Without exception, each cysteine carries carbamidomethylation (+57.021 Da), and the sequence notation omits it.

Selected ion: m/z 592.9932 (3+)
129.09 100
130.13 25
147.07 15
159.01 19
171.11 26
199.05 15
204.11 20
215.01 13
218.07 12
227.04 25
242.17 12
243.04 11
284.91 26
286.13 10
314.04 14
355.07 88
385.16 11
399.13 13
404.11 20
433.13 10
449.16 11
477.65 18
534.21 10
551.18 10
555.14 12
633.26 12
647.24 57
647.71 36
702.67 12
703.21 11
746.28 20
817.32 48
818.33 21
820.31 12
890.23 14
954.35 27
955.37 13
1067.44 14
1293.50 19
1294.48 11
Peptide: IKLEPEIHALNDWAK
Est. probability: 99%
PTMs: none | Error: +0.4 ppm | Share of listed intensity explained: 63% | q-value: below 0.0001 | From protein: Exoribonuclease II (Tery_3730, Q10Y88) | Residues: 399-413 | Observed mass: 1775.958 Da
Assigned peaks:
129.09 100 y1-H2O
130.13 25 unknown
147.07 15 y1
159.01 19 imm(W)
171.11 26 unknown
199.05 15 unknown
204.11 20 unknown
215.01 13 unknown
218.07 12 y2
227.04 25 unknown
242.17 12 b2
243.04 11 unknown
284.91 26 unknown
286.13 10 unknown
314.04 14 unknown
355.07 88 b3
385.16 11 unknown
399.13 13 unknown
404.11 20 y3
433.13 10 unknown
449.16 11 unknown
477.65 18 y8++
534.21 10 y9++
551.18 10 unknown
555.14 12 unknown
633.26 12 y5
647.24 57 y11++
647.71 36 unknown
702.67 12 unknown
703.21 11 y12-NH3++ or y12-H2O++
746.28 20 y6
817.32 48 y7
818.33 21 y7 isotope
820.31 12 unknown
890.23 14 unknown
954.35 27 y8
955.37 13 y8 isotope
1067.44 14 y9
1293.50 19 y11
1294.48 11 y11 isotope

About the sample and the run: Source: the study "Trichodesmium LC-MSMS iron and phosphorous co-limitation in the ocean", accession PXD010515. In terms of species, the sample is from Trichodesmium erythraeum IMS101. Enzyme: trypsin. Measurements were performed with Orbitrap Fusion as the instrument. Fragment masses are of low resolution, good to about 0.5 m/z.